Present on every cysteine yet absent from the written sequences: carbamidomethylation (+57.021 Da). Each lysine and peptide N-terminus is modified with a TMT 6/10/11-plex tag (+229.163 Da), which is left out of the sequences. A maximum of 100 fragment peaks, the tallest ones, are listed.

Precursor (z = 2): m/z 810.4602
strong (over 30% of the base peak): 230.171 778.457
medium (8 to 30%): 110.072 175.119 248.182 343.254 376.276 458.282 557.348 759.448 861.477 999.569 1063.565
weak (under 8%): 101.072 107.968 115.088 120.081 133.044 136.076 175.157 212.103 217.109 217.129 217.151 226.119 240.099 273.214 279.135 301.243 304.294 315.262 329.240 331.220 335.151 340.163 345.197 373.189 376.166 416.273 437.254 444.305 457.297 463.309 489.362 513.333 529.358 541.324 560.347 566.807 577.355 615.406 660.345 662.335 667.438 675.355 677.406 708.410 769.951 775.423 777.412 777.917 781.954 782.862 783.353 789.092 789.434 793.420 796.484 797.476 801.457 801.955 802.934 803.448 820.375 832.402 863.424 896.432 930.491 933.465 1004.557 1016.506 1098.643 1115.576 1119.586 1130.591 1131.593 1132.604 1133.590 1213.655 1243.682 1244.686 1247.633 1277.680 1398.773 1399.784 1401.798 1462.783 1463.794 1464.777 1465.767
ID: LDVPM(ox)ELNSK
Estimated confidence: 0.99
Could also be: none
Mods: oxidation on M5
Elemental formula: C65[13C]8H124N14[15N]2O22S
Theoretical neutral mass: 1618.9006 Da
Error: +3.2 ppm
Matched intensity: 45%
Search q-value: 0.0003
Organism: Rattus norvegicus
Observed mass: 1618.906 Da
Stretches of unproven order: P4-E6
Assignments: 230.171 is intact tag, 315.262 is a1, 343.254 is b1, 376.276 is y1, 458.282 is b2, 463.309 is y2, 529.358 is a3, 557.348 is b3, 577.355 is y3, 778.457 is parent-CH4SO^2, 801.457 is parent-H2O^2, 801.955 is parent-NH3^2, 930.491 is b6, 999.569 is y7-CH4SO, 1063.565 is y7, 1098.643 is y8-CH4SO, 1277.680 is y9

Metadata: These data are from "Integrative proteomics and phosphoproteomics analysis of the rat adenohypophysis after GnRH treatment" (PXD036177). The sample under study is from Rattus norvegicus. The proteins had been digested by trypsin. Spectra were recorded on Q Exactive HF using HCD fragmentation.